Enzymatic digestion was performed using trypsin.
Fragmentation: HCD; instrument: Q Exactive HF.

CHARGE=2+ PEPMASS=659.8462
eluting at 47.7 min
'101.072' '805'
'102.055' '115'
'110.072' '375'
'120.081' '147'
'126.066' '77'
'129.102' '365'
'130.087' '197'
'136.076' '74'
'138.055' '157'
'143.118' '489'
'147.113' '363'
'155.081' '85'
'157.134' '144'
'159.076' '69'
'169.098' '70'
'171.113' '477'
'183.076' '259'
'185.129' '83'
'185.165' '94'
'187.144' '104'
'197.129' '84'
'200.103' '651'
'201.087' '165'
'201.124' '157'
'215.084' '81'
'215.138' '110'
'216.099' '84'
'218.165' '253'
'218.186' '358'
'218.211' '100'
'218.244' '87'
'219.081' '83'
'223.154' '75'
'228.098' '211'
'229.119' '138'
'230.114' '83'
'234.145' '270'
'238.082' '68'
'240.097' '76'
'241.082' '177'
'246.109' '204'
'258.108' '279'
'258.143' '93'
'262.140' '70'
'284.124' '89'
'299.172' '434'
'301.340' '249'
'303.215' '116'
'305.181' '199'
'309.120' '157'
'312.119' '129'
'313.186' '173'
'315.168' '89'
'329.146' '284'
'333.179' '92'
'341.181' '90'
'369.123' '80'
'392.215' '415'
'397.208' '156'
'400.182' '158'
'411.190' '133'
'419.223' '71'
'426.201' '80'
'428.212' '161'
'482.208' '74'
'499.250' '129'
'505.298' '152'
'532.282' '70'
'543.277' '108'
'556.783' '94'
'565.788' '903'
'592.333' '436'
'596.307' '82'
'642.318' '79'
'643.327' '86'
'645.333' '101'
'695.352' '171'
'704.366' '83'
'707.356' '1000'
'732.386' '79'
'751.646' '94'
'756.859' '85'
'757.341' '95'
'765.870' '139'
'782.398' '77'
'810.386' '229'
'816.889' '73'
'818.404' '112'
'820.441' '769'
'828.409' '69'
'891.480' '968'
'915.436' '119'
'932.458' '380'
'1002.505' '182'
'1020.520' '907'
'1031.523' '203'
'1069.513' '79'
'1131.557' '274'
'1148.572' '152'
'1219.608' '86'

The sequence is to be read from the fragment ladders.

A neutral mass of 1317.678 Da follows from the precursor at m/z 659.8462 with charge 2+.

y-ion series, C-terminus onward, starting at 19.018 (water plus a proton):
y1 147.113: +128.095 = K
y2 234.145: +87.032 = S
y3 305.181: +71.036 = A
y4 392.215: +87.034 = S
y5 505.298: +113.083 = L/I
y6 592.333: +87.035 = S
y7 707.356: +115.023 = D
y8 820.441: +113.085 = L/I
y9 891.480: +71.039 = A
y10 1020.520: +129.040 = E
y11 1148.572: +128.052 = Q
y12 1219.608: +71.036 = A
The last y ion falls 99.08 short of MH+, which corresponds to V

From a start of one proton (1.007), the b ions read from the N-terminal end:
b2 171.113: +170.106 = perhaps A + V, or G + L/I (order unknown)
b3 299.172: +128.059 = Q
b4 428.212: +129.040 = E
b5 499.250: +71.038 = A

The assignment is VAQEAIDSLSASK, and calculation gives its mass as 1317.678 Da. The ladders do not distinguish L from I.

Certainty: confident, 99%
Explained peaks:
imm Q 101.07
imm E 102.06
y1-H2O 129.10
y1-NH3 130.09
a2 143.12
y1 147.11
AI-CO internal 157.13
SA internal 159.08
b2 171.11
EA-H2O internal 183.08
AI internal 185.13
AQ internal 200.10
EA internal 201.09
SL internal 201.12
SAS-H2O internal 228.10
ID internal 229.12
QE-CO internal 230.11
y2 234.15
QE-H2O internal 240.10
SAS internal 246.11
QE internal 258.11
b3 299.17
y3 305.18
AQE internal 329.15
y4 392.22
AQEA internal 400.18
b4-NH3 411.19
b4 428.21
b5 499.25
y5 505.30
y11-H2O^2 565.79
y6 592.33
y7 707.36
y8 820.44
y9 891.48
y10-H2O 1002.51
y10 1020.52
y11-NH3 1131.56
y11 1148.57
y12 1219.61